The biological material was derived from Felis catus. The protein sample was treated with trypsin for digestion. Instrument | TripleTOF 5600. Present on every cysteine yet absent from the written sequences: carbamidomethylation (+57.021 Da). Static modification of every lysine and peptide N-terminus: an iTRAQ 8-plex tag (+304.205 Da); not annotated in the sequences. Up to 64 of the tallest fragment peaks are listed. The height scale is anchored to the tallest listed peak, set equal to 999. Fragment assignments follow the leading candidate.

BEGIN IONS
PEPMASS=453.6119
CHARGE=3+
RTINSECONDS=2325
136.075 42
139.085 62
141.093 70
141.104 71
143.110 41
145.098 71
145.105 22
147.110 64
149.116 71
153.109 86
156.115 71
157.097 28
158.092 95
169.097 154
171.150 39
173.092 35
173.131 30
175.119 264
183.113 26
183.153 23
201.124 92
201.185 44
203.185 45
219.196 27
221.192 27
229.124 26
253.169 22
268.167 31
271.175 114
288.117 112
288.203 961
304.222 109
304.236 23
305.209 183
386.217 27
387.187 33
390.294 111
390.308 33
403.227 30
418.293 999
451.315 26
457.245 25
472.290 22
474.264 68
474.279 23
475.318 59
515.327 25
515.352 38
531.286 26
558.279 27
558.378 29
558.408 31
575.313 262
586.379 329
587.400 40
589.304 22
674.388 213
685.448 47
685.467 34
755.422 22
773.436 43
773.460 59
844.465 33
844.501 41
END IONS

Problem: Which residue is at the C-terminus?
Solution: Arginine (R)

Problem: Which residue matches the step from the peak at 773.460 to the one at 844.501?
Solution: The gap comes to 71.041. The residue that fits is alanine (A), residue mass 71.037.

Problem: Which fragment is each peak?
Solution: 141.104 internal PA-CO | 145.098 internal TA-CO | 158.092 y1-NH3 | 169.097 internal PA | 173.092 internal TA | 175.119 y1 | 183.113 internal VT-H2O | 201.124 internal VT | 229.124 y4-NH3++ | 268.167 internal PAV | 271.175 y2-NH3 | 288.117 internal TAD | 288.203 y2 | 387.187 internal VTAD | 390.308 a1 | 403.227 y3 | 418.293 b1 | 457.245 y4-NH3 | 474.264 y4 | 515.352 b2 | 558.279 y5-NH3 | 575.313 y5 | 586.379 b3 | 674.388 y6 | 685.448 b4 | 773.460 y7 | 844.501 y8

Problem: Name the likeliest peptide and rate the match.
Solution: LPAVVTADLR, 0.99